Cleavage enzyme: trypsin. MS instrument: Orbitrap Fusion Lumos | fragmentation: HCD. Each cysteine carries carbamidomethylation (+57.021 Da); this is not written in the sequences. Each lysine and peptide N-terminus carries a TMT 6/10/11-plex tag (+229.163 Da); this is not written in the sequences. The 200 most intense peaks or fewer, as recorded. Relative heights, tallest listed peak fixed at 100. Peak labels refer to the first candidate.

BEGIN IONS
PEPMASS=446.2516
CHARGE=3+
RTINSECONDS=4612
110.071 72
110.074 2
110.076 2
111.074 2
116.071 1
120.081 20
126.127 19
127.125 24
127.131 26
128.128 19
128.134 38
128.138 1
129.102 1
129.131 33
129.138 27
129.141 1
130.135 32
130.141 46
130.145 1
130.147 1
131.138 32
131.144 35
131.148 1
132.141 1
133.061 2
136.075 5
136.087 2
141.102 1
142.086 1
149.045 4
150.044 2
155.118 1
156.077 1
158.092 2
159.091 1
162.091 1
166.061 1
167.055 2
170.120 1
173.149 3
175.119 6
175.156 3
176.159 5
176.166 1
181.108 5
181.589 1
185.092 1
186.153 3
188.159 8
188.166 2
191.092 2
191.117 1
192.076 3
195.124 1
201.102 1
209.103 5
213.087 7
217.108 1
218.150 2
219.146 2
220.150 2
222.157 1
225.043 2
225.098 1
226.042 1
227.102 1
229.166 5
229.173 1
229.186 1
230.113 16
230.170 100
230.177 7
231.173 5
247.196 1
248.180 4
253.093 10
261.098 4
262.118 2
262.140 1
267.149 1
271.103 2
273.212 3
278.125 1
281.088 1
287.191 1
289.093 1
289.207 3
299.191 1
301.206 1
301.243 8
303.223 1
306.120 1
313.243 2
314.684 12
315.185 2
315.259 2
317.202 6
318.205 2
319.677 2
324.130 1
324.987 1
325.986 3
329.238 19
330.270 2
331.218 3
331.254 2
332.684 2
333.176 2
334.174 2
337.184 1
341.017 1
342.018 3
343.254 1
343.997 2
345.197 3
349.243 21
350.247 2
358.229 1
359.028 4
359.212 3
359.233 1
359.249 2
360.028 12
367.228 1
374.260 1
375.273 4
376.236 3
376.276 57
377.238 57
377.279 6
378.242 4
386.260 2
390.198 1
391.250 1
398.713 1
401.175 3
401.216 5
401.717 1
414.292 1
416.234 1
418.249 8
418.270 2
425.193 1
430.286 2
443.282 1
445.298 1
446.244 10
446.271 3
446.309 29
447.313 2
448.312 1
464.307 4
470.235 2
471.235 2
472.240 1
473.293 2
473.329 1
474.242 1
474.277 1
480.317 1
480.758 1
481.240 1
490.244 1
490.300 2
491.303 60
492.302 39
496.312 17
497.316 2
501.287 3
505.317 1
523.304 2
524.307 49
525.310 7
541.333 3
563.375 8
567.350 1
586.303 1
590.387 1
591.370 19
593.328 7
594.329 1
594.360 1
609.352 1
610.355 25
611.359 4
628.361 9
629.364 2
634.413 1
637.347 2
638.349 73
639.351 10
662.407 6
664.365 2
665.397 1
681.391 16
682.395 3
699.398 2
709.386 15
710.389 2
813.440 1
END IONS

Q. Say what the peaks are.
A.
imm(H) 110.071
imm(H) M+1 111.074
imm(F) 120.081
reporter 126.127
reporter 127.125
reporter 127.131
reporter 128.128
reporter 128.134
reporter 128.138
reporter 129.131
reporter 129.138
reporter 129.141
reporter 130.135
reporter 130.141
reporter 130.145
reporter 130.147
reporter 131.138
reporter 131.144
reporter 131.148
reporter M+1 132.141
int. AH-CO 181.108
int. AH 209.103
int. HD-CO 225.098
cleaved tag 230.170
cleaved tag M+1 231.173
int. HD 253.093
int. FN 262.118
y3 2+ 314.684
y3 2+ M+1 315.185
int. AHD 324.130
a1 349.243
a1 M+1 350.247
y1-NH3 359.249
y1 376.276
b1 377.238
y1 M+1 377.279
b1 M+1 378.242
y5-NH3 2+ 398.713
y2-H2O 473.293
y2-NH3 474.277
y6 2+ 480.758
b6 2+ 481.240
y2 491.303
y2 M+1 492.302
a2 496.312
a2 M+1 497.316
b2 524.307
b2 M+1 525.310
a3 610.355
a3 M+1 611.359
y3 628.361
y3 M+1 629.364
b3 638.349
b3 M+1 639.351
y4-H2O 681.391
y4-H2O M+1 682.395
y4 699.398
b4 709.386
b4 M+1 710.389
y5 813.440

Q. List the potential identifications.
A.
  FFNAHDK | 99%

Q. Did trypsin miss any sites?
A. None.

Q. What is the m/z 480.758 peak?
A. Ion: y6 2+. m/z: 480.758. Corresponds to the last 6 residues (FNAHDK), charge 2+.

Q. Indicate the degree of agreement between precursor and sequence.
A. Theoretical m/z 446.2520; mass error -0.9 ppm.